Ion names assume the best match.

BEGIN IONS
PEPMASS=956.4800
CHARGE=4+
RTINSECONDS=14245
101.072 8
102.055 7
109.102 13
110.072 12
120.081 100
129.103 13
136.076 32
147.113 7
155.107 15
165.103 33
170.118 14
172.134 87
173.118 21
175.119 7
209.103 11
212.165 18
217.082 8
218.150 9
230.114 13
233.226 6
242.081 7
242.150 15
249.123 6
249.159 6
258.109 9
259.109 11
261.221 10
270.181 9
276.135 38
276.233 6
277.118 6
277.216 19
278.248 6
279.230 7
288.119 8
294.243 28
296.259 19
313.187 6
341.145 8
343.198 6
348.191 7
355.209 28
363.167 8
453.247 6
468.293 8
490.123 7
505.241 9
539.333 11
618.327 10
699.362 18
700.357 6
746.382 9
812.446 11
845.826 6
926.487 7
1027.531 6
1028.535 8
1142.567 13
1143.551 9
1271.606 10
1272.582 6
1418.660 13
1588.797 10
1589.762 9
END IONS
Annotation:
  147.113 y1
  218.150 y2
  355.209 y3
  468.293 y4
  539.333 y5
  699.362 y6
  812.446 y7
  926.487 y8
  1027.531 y9
  1142.567 y10
  1271.606 y11
  1418.660 y12
  1588.797 y14
  129.103 y1-H2O
  230.114 internal-SAA
  242.150 internal-AIG
  270.181 internal-LVG
  288.119 internal-EAS
  313.187 internal-AAIG
  343.198 internal-SAAI
  348.191 internal-AYL
  363.167 internal-FQS
  101.072 imm(Q)
  102.055 imm(E)
  110.072 imm(H)
  120.081 imm(F)
  136.076 imm(Y)
Putative peptide: DLRFQSAAIGALQ[Deamidated]EASEAYLVGLFEDTNLC[Carbamidomethyl]AIHAK, probability 45% or DLRFQ[Deamidated]SAAIGALQEASEAYLVGLFEDTNLC[Carbamidomethyl]AIHAK, probability 35% or DLRFQSAAIGALQEASEAYLVGLFEDTNLC[Carbamidomethyl]AIHAK at M+1, probability 10%
Source protein: Histone H3.3 (H3-3A, P84243); Residues: 82-116; Precursor neutral mass: 3821.891 Da

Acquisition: Sample: Homo sapiens. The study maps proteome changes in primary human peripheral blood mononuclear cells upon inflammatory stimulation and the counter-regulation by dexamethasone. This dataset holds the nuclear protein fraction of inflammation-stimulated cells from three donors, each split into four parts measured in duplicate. Recorded for this sample: material: peripheral blood mononuclear cells; treatment: inflammatory stimulation; extract: nuclear proteins; method: Q Exactive LC-MS/MS. The fragments were produced by HCD.